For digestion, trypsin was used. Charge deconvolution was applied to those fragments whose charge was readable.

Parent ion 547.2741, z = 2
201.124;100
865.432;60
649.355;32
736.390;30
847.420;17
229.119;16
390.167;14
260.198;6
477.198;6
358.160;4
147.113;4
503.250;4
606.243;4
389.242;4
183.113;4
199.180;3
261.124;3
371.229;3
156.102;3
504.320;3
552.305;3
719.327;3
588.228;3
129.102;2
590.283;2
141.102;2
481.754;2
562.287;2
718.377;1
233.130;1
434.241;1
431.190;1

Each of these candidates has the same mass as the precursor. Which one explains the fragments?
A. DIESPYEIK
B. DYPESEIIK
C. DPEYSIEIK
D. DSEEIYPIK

A; DIESPYEIK.

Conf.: 99%
Peak labels: y1-H2O 129.102, y1 147.113, a2 201.124, b2 229.119, internal PY-CO 233.130, y2 260.198, internal PY 261.124, b3 358.160, y3-H2O 371.229, y3 389.242, internal PYE 390.167, internal ESPY 477.198, internal PYEI 503.250, y4 552.305, y5 649.355, y6-H2O 718.377, y6 736.390, y7-H2O 847.420, y7 865.432